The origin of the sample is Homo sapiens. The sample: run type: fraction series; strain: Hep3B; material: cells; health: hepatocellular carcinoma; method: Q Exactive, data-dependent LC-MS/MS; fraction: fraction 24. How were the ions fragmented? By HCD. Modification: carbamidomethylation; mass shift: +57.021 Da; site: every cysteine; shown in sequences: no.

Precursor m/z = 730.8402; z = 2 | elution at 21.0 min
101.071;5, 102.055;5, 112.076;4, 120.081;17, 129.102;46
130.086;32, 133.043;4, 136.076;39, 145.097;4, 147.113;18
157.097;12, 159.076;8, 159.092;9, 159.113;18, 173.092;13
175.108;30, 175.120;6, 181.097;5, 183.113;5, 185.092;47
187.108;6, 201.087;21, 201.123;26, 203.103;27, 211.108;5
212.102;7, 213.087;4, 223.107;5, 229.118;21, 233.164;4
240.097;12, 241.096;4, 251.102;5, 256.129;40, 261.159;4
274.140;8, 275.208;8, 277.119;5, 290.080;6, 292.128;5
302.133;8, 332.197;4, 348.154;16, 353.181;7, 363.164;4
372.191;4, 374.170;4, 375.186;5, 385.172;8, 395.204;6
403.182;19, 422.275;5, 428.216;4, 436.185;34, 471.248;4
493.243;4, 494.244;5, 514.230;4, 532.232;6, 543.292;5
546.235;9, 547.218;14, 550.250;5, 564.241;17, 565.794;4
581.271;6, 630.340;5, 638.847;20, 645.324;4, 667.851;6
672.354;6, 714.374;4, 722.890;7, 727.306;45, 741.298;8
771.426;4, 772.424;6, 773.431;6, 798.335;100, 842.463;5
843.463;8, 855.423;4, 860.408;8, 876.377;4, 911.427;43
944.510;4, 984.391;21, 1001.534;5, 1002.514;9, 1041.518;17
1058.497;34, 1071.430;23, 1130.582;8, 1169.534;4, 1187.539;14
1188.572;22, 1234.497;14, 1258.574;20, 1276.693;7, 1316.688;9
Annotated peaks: {"y1 +K": 147.11, "y3 +CE": 436.19, "y4 +Q": 564.24, "y5 +Y": 727.31, "y7 +LA": 911.43, "y8 +F": 1058.50, "y9 +E": 1187.54, "y10 +A": 1258.57, "b2 +TT": 203.10, "b3 +A": 274.14, "b4 +E": 403.18, "b5 +F": 550.25, "y1-18": 129.10, "y1-17": 130.09, "y4-18": 546.24, "y4-17": 547.22, "y9-18": 1169.53, "b2-18": 185.09, "b3-18": 256.13, "b4-18": 385.17, "b6-18": 645.32, "a2": 175.11, "a4": 375.19, "int(TA-28)": 145.10, "int(TA)": 173.09, "int(AE)": 201.09, "int(FL-28)": 233.16, "int(FL)": 261.16, "int(EF)": 277.12, "int(CE)": 290.08, "int(YQ)": 292.13, "int(TAE)": 302.13, "int(FLA)": 332.20, "int(AEF)": 348.15, "int(AYQ)": 363.16, "Q immonium": 101.07, "E immonium": 102.06, "F immonium": 120.08, "C(cam) immonium": 133.04, "Y immonium": 136.08}
Leading candidate: TTAEFLAYQCEK, 0.99
Theoretical neutral mass: 1459.6653 Da; Mass error: +0.4 ppm; Explained intensity: 54%; Bond coverage: 8 of 11; Residues the ladder does not order: L6-A7, C10-E11